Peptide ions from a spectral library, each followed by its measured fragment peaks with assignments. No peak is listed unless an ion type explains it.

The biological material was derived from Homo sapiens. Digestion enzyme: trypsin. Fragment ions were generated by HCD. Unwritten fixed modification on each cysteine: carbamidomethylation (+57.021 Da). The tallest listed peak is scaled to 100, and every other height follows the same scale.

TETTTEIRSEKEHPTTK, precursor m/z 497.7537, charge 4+
102.055 Th, 7 E immonium
110.072 Th, 10 H immonium
129.102 Th, 18 y(1)-H2O
130.086 Th, 30 y(1)-NH3
147.113 Th, 9 y(1)
175.108 Th, 27 y(3)^2
203.103 Th, 100 a(2)
213.087 Th, 6 b(2)-H2O
223.634 Th, 4 y(4)^2
230.150 Th, 2 y(2)-H2O
231.098 Th, 42 b(2)
248.160 Th, 8 y(2)
292.163 Th, 4 y(5)^2
428.253 Th, 5 y(4)-H2O
442.577 Th, 12 y(11)^3
446.261 Th, 24 y(4)
485.591 Th, 2 y(12)^3
486.270 Th, 2 internal EIRS
493.252 Th, 6 parent-H2O^4
493.503 Th, 8 parent-H2O^4 13C
519.274 Th, 11 y(13)^3
552.956 Th, 17 y(14)^3
565.305 Th, 3 y(5)-H2O
583.315 Th, 6 y(5)
586.639 Th, 29 y(15)^3
606.815 Th, 3 y(10)^2
663.363 Th, 14 y(11)^2
712.355 Th, 5 y(6)
718.874 Th, 2 y(12)-H2O^2
727.883 Th, 16 y(12)^2
769.401 Th, 9 y(13)-H2O^2
778.407 Th, 58 y(13)^2
819.931 Th, 4 y(14)-H2O^2
820.422 Th, 4 y(14)-NH3^2
828.932 Th, 20 y(14)^2
Estimated confidence: 0.99